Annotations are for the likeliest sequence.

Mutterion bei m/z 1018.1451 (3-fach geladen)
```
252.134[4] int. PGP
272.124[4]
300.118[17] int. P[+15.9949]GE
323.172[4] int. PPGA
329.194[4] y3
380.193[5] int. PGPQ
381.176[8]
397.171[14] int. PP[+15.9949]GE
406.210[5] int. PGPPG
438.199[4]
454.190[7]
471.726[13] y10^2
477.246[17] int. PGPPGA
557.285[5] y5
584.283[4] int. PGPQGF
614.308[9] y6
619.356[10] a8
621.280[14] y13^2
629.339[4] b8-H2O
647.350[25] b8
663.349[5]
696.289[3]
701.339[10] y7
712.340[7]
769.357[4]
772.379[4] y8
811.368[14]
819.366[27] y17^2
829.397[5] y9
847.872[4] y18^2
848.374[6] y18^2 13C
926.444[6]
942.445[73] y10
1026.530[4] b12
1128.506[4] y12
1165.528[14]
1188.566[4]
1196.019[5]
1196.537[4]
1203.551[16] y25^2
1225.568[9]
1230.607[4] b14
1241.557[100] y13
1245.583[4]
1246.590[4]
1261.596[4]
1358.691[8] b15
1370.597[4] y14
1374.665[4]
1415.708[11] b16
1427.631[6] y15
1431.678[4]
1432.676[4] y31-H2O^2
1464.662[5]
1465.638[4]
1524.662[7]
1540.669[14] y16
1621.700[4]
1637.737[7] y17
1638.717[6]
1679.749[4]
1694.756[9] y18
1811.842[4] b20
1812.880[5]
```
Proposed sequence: GLPGPPGAPGPQGFQGPP[+15.9949]GEP[+15.9949]GEP[+15.9949]GASGPMGPR, probability 0.75

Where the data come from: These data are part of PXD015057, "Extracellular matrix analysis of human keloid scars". Sample species: Homo sapiens. Recorded for this sample: material: dermis (de-epithelialized skin); extract: 4 M guanidine hydrochloride (integral ECM fraction). enzyme=trypsin. Measurements were performed with Q Exactive as the instrument.